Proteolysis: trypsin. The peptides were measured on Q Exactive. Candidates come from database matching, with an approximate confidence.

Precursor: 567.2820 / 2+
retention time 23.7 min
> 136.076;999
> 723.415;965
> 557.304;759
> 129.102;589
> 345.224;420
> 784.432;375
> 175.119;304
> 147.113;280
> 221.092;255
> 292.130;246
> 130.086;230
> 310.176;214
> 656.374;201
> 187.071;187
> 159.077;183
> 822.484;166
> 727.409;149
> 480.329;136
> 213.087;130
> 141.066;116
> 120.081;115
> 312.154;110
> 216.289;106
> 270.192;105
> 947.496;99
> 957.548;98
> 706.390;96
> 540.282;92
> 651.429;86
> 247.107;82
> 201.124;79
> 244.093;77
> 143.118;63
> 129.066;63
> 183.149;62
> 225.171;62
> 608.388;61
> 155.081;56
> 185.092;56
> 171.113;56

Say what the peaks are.
y1 = 175.119 | y3 = 345.224 | y5 = 557.304 | y6 = 656.374 | y7 = 727.409 | y8 = 784.432 | y9 = 947.496 | b2 = 187.071 | y5-NH3 = 540.282 | a2 = 159.077 | int GA = 129.066 | int AV-CO = 143.118 | int AV = 171.113 | int PD-CO = 185.092 | int PD = 213.087 | int YG = 221.092 | int YGA = 292.130 | int VPD = 312.154 | immonium Y = 136.076

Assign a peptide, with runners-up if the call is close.
1. GEYGAVPDVAR (99%)

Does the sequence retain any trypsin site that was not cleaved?
Zero missed sites.

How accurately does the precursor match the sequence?
The theoretical value, m/z 567.2829, yields a relative error of -1.6 ppm.

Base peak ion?
m/z 136.076 = immonium Y; the immonium ion of tyrosine.